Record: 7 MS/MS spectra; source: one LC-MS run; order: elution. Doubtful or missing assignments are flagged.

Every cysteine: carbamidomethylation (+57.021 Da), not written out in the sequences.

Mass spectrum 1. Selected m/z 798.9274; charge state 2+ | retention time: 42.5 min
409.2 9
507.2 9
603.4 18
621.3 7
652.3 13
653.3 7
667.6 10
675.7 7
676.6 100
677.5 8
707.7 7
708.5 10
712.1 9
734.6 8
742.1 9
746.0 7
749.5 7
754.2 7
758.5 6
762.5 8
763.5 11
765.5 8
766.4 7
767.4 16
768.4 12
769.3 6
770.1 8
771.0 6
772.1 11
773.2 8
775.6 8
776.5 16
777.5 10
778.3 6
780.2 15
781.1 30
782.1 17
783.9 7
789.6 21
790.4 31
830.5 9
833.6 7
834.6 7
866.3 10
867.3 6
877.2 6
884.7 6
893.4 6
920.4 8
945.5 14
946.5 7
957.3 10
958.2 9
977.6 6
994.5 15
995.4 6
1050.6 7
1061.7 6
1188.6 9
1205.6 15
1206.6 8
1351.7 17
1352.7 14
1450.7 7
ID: NMPFLKVDKDYVK
ID confidence: 0.99
Also possible: none
PTMs: none
Error: +1.3 ppm
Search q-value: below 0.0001
Species: Mus musculus
Fragment assignments:
409.2 9 y3
507.2 9 y4-NH3
603.4 18 ?
621.3 7 ?
652.3 13 y5
653.3 7 y5 iso1
667.6 10 ?
675.7 7 ?
676.6 100 y11^2 or b11^2
677.5 8 ?
707.7 7 ?
708.5 10 ?
712.1 9 ?
734.6 8 ?
742.1 9 y12^2
746.0 7 ?
749.5 7 ?
754.2 7 ?
758.5 6 ?
762.5 8 ?
763.5 11 ?
765.5 8 ?
766.4 7 ?
767.4 16 y6
768.4 12 ?
769.3 6 ?
770.1 8 ?
771.0 6 ?
772.1 11 ?
773.2 8 ?
775.6 8 ?
776.5 16 ?
777.5 10 ?
778.3 6 ?
780.2 15 ?
781.1 30 ?
782.1 17 ?
783.9 7 ?
789.6 21 ?
790.4 31 ?
830.5 9 b7
833.6 7 ?
834.6 7 ?
866.3 10 y7
867.3 6 y7 iso1
877.2 6 ?
884.7 6 ?
893.4 6 ?
920.4 8 ?
945.5 14 b8
946.5 7 b8 iso1
957.3 10 ?
958.2 9 ?
977.6 6 y8-NH3
994.5 15 y8
995.4 6 y8 iso1
1050.6 7 ?
1061.7 6 ?
1188.6 9 b10
1205.6 15 ?
1206.6 8 ?
1351.7 17 y11
1352.7 14 y11 iso1
1450.7 7 b12

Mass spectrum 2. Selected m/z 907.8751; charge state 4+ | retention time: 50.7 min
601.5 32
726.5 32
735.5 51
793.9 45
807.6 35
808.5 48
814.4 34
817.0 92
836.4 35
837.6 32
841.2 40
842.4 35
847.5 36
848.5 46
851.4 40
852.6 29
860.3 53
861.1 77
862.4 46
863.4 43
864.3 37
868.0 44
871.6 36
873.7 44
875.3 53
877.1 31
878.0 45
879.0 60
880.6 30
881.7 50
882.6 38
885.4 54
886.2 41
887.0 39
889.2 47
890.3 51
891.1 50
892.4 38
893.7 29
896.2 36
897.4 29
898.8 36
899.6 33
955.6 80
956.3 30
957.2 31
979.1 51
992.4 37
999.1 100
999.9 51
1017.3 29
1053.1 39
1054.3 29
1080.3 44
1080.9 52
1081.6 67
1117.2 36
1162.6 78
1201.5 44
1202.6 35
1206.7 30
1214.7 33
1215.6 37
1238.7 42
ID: HYSPLCGSDGTMYYSPCYAGCPADAETDLGGQK
ID confidence: 0.60
Also possible: none
Fragment assignments:
601.5 32 ?
726.5 32 ?
735.5 51 ?
793.9 45 ?
807.6 35 ?
808.5 48 ?
814.4 34 ?
817.0 92 ?
836.4 35 ?
837.6 32 ?
841.2 40 ?
842.4 35 ?
847.5 36 y8
848.5 46 ?
851.4 40 ?
852.6 29 ?
860.3 53 ?
861.1 77 ?
862.4 46 ?
863.4 43 ?
864.3 37 ?
868.0 44 ?
871.6 36 ?
873.7 44 ?
875.3 53 ?
877.1 31 ?
878.0 45 ?
879.0 60 ?
880.6 30 ?
881.7 50 ?
882.6 38 ?
885.4 54 ?
886.2 41 ?
887.0 39 ?
889.2 47 ?
890.3 51 ?
891.1 50 ?
892.4 38 ?
893.7 29 ?
896.2 36 ?
897.4 29 ?
898.8 36 ?
899.6 33 ?
955.6 80 y18^2
956.3 30 ?
957.2 31 ?
979.1 51 ?
992.4 37 ?
999.1 100 y19^2
999.9 51 ?
1017.3 29 b9
1053.1 39 ?
1054.3 29 ?
1080.3 44 ?
1080.9 52 ?
1081.6 67 ?
1117.2 36 ?
1162.6 78 ?
1201.5 44 y12
1202.6 35 y12 iso1
1206.7 30 ?
1214.7 33 b21^2
1215.6 37 ?
1238.7 42 ?

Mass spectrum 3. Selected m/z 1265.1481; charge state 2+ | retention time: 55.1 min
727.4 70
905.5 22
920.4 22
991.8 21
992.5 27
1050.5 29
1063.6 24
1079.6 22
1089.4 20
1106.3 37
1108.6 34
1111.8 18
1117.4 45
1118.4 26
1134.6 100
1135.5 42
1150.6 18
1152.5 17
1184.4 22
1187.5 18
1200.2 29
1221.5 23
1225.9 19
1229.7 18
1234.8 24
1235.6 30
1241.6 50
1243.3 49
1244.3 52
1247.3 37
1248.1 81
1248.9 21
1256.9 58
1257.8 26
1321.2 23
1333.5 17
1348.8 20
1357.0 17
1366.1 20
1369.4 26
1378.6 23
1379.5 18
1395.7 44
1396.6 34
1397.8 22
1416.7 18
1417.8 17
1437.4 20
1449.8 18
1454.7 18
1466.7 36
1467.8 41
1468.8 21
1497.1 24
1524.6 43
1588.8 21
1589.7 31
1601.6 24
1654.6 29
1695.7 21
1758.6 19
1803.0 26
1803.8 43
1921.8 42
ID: RVAGPQPAQTGAPQGSLGEYLFER
ID confidence: 0.90
Also possible: none
PTMs: none
Error: +1.8 ppm
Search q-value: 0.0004
Fragment assignments:
727.4 70 y5
905.5 22 b9
920.4 22 ?
991.8 21 ?
992.5 27 ?
1050.5 29 ?
1063.6 24 b11
1079.6 22 ?
1089.4 20 ?
1106.3 37 ?
1108.6 34 ?
1111.8 18 ?
1117.4 45 ?
1118.4 26 ?
1134.6 100 b12
1135.5 42 b12 iso1
1150.6 18 ?
1152.5 17 y10-H2O
1184.4 22 ?
1187.5 18 ?
1200.2 29 ?
1221.5 23 ?
1225.9 19 ?
1229.7 18 ?
1234.8 24 ?
1235.6 30 ?
1241.6 50 ?
1243.3 49 ?
1244.3 52 ?
1247.3 37 ?
1248.1 81 ?
1248.9 21 ?
1256.9 58 ?
1257.8 26 ?
1321.2 23 ?
1333.5 17 ?
1348.8 20 ?
1357.0 17 ?
1366.1 20 ?
1369.4 26 ?
1378.6 23 y12-NH3
1379.5 18 y12-NH3 iso1
1395.7 44 y12
1396.6 34 y12 iso1
1397.8 22 ?
1416.7 18 b15
1417.8 17 b15 iso1
1437.4 20 ?
1449.8 18 ?
1454.7 18 ?
1466.7 36 y13
1467.8 41 ?
1468.8 21 ?
1497.1 24 ?
1524.6 43 ?
1588.8 21 ?
1589.7 31 ?
1601.6 24 ?
1654.6 29 ?
1695.7 21 ?
1758.6 19 ?
1803.0 26 b19
1803.8 43 ?
1921.8 42 ?

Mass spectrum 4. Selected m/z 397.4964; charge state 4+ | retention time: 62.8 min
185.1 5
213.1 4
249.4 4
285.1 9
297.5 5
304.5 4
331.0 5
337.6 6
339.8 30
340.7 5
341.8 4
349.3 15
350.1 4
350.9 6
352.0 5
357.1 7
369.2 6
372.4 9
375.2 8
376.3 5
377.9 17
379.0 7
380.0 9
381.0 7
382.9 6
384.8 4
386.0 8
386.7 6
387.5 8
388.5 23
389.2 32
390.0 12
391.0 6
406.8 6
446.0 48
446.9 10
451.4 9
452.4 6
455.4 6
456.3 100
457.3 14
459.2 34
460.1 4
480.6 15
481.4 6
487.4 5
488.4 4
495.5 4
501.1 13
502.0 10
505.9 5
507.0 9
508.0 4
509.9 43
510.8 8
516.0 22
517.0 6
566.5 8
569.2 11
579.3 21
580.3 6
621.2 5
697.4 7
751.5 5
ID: VISGVLQLGNIAFKK
ID confidence: 0.90
Also possible: none
PTMs: none
Error: +0.6 ppm
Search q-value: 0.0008
Species: Mus musculus
Fragment assignments:
185.1 5 ?
213.1 4 b2
249.4 4 ?
285.1 9 ?
297.5 5 ?
304.5 4 ?
331.0 5 ?
337.6 6 ?
339.8 30 ?
340.7 5 ?
341.8 4 ?
349.3 15 b7^2
350.1 4 ?
350.9 6 ?
352.0 5 ?
357.1 7 b4
369.2 6 ?
372.4 9 ?
375.2 8 ?
376.3 5 ?
377.9 17 ?
379.0 7 ?
380.0 9 ?
381.0 7 ?
382.9 6 ?
384.8 4 ?
386.0 8 ?
386.7 6 ?
387.5 8 ?
388.5 23 ?
389.2 32 y7^2
390.0 12 ?
391.0 6 ?
406.8 6 ?
446.0 48 y8^2
446.9 10 ?
451.4 9 ?
452.4 6 ?
455.4 6 ?
456.3 100 b5
457.3 14 b5 iso1
459.2 34 y13^3
460.1 4 ?
480.6 15 ?
481.4 6 ?
487.4 5 ?
488.4 4 ?
495.5 4 ?
501.1 13 ?
502.0 10 ?
505.9 5 ?
507.0 9 ?
508.0 4 ?
509.9 43 y9^2
510.8 8 ?
516.0 22 ?
517.0 6 ?
566.5 8 y10^2
569.2 11 b6
579.3 21 ?
580.3 6 ?
621.2 5 ?
697.4 7 b7
751.5 5 ?

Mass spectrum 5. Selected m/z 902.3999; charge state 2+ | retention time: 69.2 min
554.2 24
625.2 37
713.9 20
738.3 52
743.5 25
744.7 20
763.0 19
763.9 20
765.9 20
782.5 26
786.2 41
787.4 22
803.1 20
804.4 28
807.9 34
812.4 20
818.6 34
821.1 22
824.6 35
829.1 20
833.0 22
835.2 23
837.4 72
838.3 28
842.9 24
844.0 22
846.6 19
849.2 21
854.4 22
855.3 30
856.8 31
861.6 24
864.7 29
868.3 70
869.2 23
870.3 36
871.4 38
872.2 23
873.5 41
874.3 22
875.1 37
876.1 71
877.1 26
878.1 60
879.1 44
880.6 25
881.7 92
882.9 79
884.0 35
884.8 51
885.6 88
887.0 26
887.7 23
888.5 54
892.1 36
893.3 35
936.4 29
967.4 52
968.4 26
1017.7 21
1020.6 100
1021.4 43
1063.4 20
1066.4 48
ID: M[Oxidation]RSYGVSAPGSLSCCR
ID confidence: 0.90
Also possible: none
PTMs: oxidation on M1
Error: -0.5 ppm
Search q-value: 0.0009
Species: Mus musculus
Fragment assignments:
554.2 24 b4
625.2 37 ?
713.9 20 ?
738.3 52 ?
743.5 25 ?
744.7 20 ?
763.0 19 ?
763.9 20 ?
765.9 20 ?
782.5 26 y6
786.2 41 ?
787.4 22 ?
803.1 20 ?
804.4 28 ?
807.9 34 ?
812.4 20 ?
818.6 34 ?
821.1 22 ?
824.6 35 ?
829.1 20 y15^2
833.0 22 ?
835.2 23 ?
837.4 72 ?
838.3 28 ?
842.9 24 ?
844.0 22 ?
846.6 19 ?
849.2 21 ?
854.4 22 ?
855.3 30 ?
856.8 31 ?
861.6 24 ?
864.7 29 ?
868.3 70 b8
869.2 23 b8 iso1
870.3 36 ?
871.4 38 ?
872.2 23 ?
873.5 41 ?
874.3 22 ?
875.1 37 ?
876.1 71 ?
877.1 26 ?
878.1 60 ?
879.1 44 ?
880.6 25 ?
881.7 92 ?
882.9 79 ?
884.0 35 ?
884.8 51 ?
885.6 88 ?
887.0 26 ?
887.7 23 ?
888.5 54 ?
892.1 36 ?
893.3 35 prec-H2O^2
936.4 29 y8
967.4 52 ?
968.4 26 ?
1017.7 21 ?
1020.6 100 ?
1021.4 43 ?
1063.4 20 ?
1066.4 48 ?

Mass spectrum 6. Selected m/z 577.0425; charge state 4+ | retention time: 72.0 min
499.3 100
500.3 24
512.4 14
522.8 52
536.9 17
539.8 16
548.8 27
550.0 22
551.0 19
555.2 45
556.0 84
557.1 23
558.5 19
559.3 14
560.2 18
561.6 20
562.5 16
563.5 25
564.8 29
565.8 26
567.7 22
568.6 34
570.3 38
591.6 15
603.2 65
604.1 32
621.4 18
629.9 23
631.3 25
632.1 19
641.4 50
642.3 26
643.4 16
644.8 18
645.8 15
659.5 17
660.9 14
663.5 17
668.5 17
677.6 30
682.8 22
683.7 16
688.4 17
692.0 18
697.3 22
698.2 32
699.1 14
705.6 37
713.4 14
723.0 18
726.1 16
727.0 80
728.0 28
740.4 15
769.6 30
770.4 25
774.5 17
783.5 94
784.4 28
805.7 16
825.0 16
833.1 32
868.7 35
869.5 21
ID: TGSETHSDFYDIVLVAAPLNR
ID confidence: 0.90
Also possible: none
PTMs: none
Error: +1.0 ppm
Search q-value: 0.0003
Species: Mus musculus
Fragment assignments:
499.3 100 y4
500.3 24 y4 iso1
512.4 14 ?
522.8 52 ?
536.9 17 ?
539.8 16 ?
548.8 27 ?
550.0 22 ?
551.0 19 ?
555.2 45 ?
556.0 84 ?
557.1 23 ?
558.5 19 ?
559.3 14 ?
560.2 18 ?
561.6 20 ?
562.5 16 ?
563.5 25 b10^2
564.8 29 ?
565.8 26 ?
567.7 22 ?
568.6 34 ?
570.3 38 y5
591.6 15 ?
603.2 65 ?
604.1 32 ?
621.4 18 ?
629.9 23 ?
631.3 25 ?
632.1 19 ?
641.4 50 y6
642.3 26 y6 iso1
643.4 16 ?
644.8 18 ?
645.8 15 ?
659.5 17 ?
660.9 14 ?
663.5 17 ?
668.5 17 ?
677.6 30 b12^2
682.8 22 ?
683.7 16 ?
688.4 17 ?
692.0 18 ?
697.3 22 ?
698.2 32 ?
699.1 14 ?
705.6 37 ?
713.4 14 ?
723.0 18 ?
726.1 16 ?
727.0 80 b13^2
728.0 28 ?
740.4 15 y7
769.6 30 ?
770.4 25 ?
774.5 17 ?
783.5 94 b14^2
784.4 28 ?
805.7 16 ?
825.0 16 ?
833.1 32 b15^2
868.7 35 b16^2
869.5 21 ?

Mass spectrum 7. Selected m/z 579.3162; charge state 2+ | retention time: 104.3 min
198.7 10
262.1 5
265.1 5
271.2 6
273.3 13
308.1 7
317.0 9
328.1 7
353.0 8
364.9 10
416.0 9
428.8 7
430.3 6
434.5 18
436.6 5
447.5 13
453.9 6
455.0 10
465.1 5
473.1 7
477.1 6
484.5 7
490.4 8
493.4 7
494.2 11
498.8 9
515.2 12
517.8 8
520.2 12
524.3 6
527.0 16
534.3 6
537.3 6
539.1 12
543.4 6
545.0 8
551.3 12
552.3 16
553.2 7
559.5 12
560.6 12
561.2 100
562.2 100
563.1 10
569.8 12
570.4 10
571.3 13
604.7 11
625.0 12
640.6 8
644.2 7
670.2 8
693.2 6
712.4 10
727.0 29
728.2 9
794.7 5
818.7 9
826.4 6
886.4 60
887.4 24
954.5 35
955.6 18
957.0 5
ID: GGRRGGGLQGSR
ID confidence: 0.90
Also possible: none
PTMs: none
Error: +0.4 ppm
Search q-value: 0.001
Species: Mus musculus
Fragment assignments:
198.7 10 ?
262.1 5 ?
265.1 5 ?
271.2 6 b3
273.3 13 ?
308.1 7 ?
317.0 9 ?
328.1 7 ?
353.0 8 ?
364.9 10 ?
416.0 9 ?
428.8 7 ?
430.3 6 y4-NH3
434.5 18 ?
436.6 5 ?
447.5 13 y4
453.9 6 ?
455.0 10 ?
465.1 5 ?
473.1 7 ?
477.1 6 ?
484.5 7 b5
490.4 8 ?
493.4 7 ?
494.2 11 ?
498.8 9 ?
515.2 12 ?
517.8 8 ?
520.2 12 ?
524.3 6 ?
527.0 16 ?
534.3 6 ?
537.3 6 ?
539.1 12 ?
543.4 6 y5-NH3
545.0 8 ?
551.3 12 ?
552.3 16 ?
553.2 7 ?
559.5 12 ?
560.6 12 y5
561.2 100 ?
562.2 100 ?
563.1 10 ?
569.8 12 ?
570.4 10 prec-H2O^2
571.3 13 ?
604.7 11 ?
625.0 12 ?
640.6 8 ?
644.2 7 ?
670.2 8 ?
693.2 6 ?
712.4 10 ?
727.0 29 ?
728.2 9 ?
794.7 5 ?
818.7 9 ?
826.4 6 ?
886.4 60 ?
887.4 24 ?
954.5 35 ?
955.6 18 ?
957.0 5 ?

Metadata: Derived from Mus musculus. Cleaved with trypsin. Instrument | Orbitrap Fusion ETD. Fragment tolerance: 0.5 m/z.